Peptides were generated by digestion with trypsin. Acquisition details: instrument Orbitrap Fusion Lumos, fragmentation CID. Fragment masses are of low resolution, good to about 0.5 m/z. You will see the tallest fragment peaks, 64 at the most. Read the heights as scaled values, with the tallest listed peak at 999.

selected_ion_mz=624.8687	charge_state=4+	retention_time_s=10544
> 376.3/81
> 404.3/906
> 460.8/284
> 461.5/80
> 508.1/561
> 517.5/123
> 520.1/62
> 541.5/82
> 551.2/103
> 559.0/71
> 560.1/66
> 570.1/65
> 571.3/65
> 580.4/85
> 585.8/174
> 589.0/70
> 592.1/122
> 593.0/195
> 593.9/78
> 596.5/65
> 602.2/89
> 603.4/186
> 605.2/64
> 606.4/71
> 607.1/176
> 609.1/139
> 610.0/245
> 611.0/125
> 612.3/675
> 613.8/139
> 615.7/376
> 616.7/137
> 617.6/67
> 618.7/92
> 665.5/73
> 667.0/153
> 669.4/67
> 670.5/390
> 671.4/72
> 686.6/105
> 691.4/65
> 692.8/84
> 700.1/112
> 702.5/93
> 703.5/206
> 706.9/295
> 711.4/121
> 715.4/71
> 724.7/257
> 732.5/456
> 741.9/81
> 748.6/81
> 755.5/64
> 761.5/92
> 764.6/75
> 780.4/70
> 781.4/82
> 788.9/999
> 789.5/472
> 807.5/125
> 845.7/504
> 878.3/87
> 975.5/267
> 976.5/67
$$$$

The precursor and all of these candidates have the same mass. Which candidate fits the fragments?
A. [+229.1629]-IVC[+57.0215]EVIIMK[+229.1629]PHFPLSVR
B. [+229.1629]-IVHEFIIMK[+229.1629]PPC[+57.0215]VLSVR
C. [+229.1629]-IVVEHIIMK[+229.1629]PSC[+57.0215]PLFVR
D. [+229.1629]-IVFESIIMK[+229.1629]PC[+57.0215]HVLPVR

C; [+229.1629]-IVVEHIIMK[+229.1629]PSC[+57.0215]PLFVR.

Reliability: 0.99
Assignments: b5++ = 404.3; b6++ = 460.8; b9+++ = 508.1; b3 = 541.5; y13+++ = 610.0; y9++ = 667.0; b4 = 670.5; b4 isotope = 671.4; y10++ = 732.5; b9++ = 761.5; y11++ = 788.9; b5 = 807.5; y12++ = 845.7; y7 = 878.3; y8 = 975.5; y8 isotope = 976.5